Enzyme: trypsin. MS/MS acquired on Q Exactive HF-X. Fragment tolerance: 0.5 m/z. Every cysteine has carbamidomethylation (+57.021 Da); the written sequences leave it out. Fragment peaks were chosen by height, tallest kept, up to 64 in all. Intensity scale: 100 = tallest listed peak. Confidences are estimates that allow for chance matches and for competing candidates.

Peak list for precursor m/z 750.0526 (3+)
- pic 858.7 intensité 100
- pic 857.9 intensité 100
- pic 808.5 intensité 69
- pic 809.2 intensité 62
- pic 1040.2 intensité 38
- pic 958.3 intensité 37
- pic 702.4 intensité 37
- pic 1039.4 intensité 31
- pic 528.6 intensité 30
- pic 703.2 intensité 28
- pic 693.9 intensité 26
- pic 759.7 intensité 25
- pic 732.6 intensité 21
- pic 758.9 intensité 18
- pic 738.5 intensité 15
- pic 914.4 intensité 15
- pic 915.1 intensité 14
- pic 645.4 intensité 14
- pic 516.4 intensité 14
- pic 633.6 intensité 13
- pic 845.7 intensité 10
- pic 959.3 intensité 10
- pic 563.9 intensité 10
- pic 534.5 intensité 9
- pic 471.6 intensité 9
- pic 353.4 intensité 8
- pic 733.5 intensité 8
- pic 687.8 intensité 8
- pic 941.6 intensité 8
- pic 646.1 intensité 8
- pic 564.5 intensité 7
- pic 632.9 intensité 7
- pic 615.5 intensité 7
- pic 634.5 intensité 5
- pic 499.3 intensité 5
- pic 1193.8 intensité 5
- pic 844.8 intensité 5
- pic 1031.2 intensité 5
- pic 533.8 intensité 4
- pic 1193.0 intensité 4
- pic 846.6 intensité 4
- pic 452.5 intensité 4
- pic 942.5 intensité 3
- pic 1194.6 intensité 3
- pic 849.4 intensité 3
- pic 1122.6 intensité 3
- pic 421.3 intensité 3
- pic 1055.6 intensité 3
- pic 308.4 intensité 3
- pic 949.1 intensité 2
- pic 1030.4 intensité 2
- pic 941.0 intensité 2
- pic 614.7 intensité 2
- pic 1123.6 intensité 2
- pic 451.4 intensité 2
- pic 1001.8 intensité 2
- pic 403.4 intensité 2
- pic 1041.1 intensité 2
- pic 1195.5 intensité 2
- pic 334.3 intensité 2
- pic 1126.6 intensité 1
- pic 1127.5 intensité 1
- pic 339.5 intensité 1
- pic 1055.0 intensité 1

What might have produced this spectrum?
GIYSLVVINYANPDMVGHTGK (almost certain, 99%)

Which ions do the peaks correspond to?
857.9 -> y16++; 808.5 -> y15++; 958.3 -> y18++; 702.4 -> y13++; 1039.4 -> y19++; 528.6 -> y10++; 732.6 -> b7; 758.9 -> y14++; 914.4 -> y17++; 645.4 -> y12++; 516.4 -> b5-H2O; 633.6 -> b6; 845.7 -> b8; 563.9 -> y11++; 534.5 -> b5; 471.6 -> y9++; 733.5 -> b7 iso1; 941.6 -> y9; 615.5 -> b6-H2O; 634.5 -> b6 iso1; 499.3 -> y5; 1193.8 -> b11; 846.6 -> b8 iso1; 942.5 -> y9 iso1; 1194.6 -> b11 iso1; 421.3 -> b4; 1055.6 -> y10; 949.1 -> y18-H2O++; 334.3 -> b3; 1126.6 -> y11; 1127.5 -> y11 iso1

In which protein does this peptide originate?
2,3-bisphosphoglycerate-independent phosphoglycerate mutase (gpmI, B1XJ47, Picosynechococcus sp.), residues 385 to 405.

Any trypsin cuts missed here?
No site was missed.